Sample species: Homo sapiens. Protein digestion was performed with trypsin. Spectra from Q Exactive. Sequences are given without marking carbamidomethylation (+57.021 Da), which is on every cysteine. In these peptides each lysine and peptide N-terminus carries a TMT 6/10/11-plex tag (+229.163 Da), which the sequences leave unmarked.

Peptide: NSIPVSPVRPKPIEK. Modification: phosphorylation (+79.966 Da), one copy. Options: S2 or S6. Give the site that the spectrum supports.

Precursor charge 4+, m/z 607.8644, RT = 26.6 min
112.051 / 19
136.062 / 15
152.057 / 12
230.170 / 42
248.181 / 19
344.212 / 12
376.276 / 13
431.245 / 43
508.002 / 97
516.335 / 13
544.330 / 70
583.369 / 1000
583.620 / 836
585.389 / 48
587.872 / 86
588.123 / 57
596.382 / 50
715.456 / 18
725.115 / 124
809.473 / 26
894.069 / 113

The modification sits at S6, so the peptide is NSIPVS[Phospho]PVRPKPIEK. A fit to b2 at 431.245 and b3 at 544.330 is obtained with S6 and not with S2.

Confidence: very strong
Fragment ions: cleaved tag = 230.17 | b1 = 344.21 | y1 = 376.28 | b2 = 431.25 | y9^3 = 508.00 | a3 = 516.34 | b3 = 544.33 | p-98^4 = 583.37 | p-98^4 iso1 = 583.62 | y6^2 = 585.39 | y4 = 715.46 | b6-98 = 809.47 | y12-98^2 = 894.07